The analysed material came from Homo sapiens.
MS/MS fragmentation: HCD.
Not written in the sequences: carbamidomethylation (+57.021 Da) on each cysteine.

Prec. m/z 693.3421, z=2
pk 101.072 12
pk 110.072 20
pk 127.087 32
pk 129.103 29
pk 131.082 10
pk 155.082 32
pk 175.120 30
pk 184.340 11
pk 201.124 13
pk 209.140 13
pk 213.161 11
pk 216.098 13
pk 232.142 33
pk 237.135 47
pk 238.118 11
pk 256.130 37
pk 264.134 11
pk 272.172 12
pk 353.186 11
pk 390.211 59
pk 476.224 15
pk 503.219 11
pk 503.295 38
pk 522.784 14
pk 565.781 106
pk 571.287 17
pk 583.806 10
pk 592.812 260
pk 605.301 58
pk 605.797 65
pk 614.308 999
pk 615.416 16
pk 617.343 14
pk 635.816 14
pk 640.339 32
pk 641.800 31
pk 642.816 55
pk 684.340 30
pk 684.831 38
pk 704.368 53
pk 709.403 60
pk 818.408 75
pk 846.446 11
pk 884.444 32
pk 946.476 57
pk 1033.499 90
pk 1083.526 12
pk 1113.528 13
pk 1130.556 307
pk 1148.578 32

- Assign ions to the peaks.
  y1 +R 175.12
y2 +G 232.14
y4 +GT 390.21
y5 +I 503.30
y6 +N 617.34
y7 +S 704.37
y8 +N 818.41
y9 +Q 946.48
y10 +S 1033.50
y11 +P 1130.56
y11(2+) 565.78
y12(2+) +P 614.31
y13(2+) +G 642.82
b3 +TGP 256.13
b4 +P 353.19
y11-17 1113.53
y12-18(2+) 605.30
y12-17(2+) 605.80
b3-18 238.12
a2 131.08
prec-18(2+) 684.34
prec-17(2+) 684.83
internal GP-28 127.09
internal GP 155.08
internal SQ 216.10
imm. Q 101.07

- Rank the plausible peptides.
  TGPPSQNSNIGTGR - 99%